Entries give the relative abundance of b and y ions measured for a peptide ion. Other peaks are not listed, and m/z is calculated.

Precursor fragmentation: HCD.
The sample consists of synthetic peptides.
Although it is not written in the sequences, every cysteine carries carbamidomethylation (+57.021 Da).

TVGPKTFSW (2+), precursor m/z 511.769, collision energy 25
{201.123, 34} (b2+);
{205.097, 22} (y1+);
{258.145, 4} (b3+);
{292.129, 12} (y2+);
{366.208, 1} (b7++);
{383.200, 2} (y6++);
{411.711, 4} (y7++);
{439.198, 1} (y3+);
{461.245, 2} (y8++);
{584.340, 1} (b6+);
{668.340, 2} (y5+);
{731.409, 10} (b7+);
{765.393, 9} (y6+);
{818.441, 27} (b8+);
{822.414, 100} (y7+);
{921.483, 1} (y8+)

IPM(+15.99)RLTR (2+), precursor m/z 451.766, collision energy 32
{175.119, 100} (y1+);
{211.144, 12} (b2+);
{273.180, 12} (y4++);
{276.167, 11} (y2+);
{389.251, 19} (y3+);
{395.224, 63} (y6++);
{514.281, 6} (b4+);
{545.352, 3} (y4+);
{692.387, 4} (y5+);
{728.412, 12} (b6+);
{789.440, 7} (y6+)

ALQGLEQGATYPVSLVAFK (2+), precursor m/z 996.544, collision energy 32
{147.113, 14} (y1+);
{185.128, 17} (b2+);
{294.181, 25} (y2+);
{313.187, 17} (b3+);
{365.218, 29} (y3+);
{370.208, 51} (b4+);
{464.287, 30} (y4+);
{483.293, 16} (b5+);
{577.371, 13} (y5+);
{612.335, 15} (b6+);
{664.403, 34} (y6+);
{740.394, 7} (b7+);
{797.415, 4} (b8+);
{860.524, 100} (y8+);
{969.500, 4} (b10+);
{1023.587, 33} (y9+);
{1124.635, 38} (y10+);
{1195.672, 18} (y11+);
{1252.694, 61} (y12+);
{1380.752, 24} (y13+);
{1509.795, 31} (y14+);
{1622.879, 5} (y15+);
{1679.900, 12} (y16+)